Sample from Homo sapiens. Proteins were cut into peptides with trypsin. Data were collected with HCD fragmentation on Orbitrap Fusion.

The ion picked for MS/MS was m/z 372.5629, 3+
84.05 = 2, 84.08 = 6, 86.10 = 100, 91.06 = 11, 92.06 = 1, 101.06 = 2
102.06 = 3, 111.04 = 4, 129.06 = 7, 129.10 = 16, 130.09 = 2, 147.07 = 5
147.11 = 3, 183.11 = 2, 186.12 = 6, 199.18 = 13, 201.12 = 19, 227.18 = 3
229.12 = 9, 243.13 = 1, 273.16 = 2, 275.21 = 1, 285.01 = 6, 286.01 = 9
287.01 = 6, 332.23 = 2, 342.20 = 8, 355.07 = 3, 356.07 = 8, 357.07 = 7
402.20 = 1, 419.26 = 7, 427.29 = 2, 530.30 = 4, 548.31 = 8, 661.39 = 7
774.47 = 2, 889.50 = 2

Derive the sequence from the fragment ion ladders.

Taking the precursor at m/z 372.5629 with its charge of 3+, we get a neutral mass of 1114.667 Da.

y series, read from the C-terminus, beginning at water plus a proton (19.018):
y1 147.11: +128.09 = K
y2 275.21: +128.10 = K
y3 332.23: +57.02 = G
y4 419.26: +87.03 = S
y5 548.31: +129.05 = E
y6 661.39: +113.08 = L/I
y7 774.47: +113.08 = L/I
y8 889.50: +115.03 = D
Going from the last y ion to the whole peptide (MH+): 226.17 = a gap consistent with L/I + L/I

We read the b series from the N-terminus, starting from a proton (1.007):
b2 227.18: +226.17 = a gap consistent with L/I + L/I
b3 342.20: +115.02 = D

Result: (226.17 Da)DLLESGKK, incomplete where a mass is shown. L stands for leucine or isoleucine, which have the same mass.

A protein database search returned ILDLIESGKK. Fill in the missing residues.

The gap of 226.17 is IL, calculated 226.168.
The whole peptide comes to 1114.660 Da, against 1114.667 measured.

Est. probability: 99%
Interpreted peaks: {"84.05": "immonium E-H2O", "84.08": "immonium K-NH3", "86.10": "immonium L/I", "102.06": "immonium E", "129.10": "y1-H2O", "130.09": "y1-NH3", "147.11": "y1", "186.12": "internal GK", "199.18": "a2", "201.12": "internal LD-CO", "227.18": "b2", "229.12": "internal LD", "243.13": "internal IE", "273.16": "internal SGK", "275.21": "y2", "332.23": "y3", "342.20": "b3", "402.20": "internal ESGK", "419.26": "y4", "530.30": "y5-H2O", "548.31": "y5", "661.39": "y6", "774.47": "y7", "889.50": "y8"}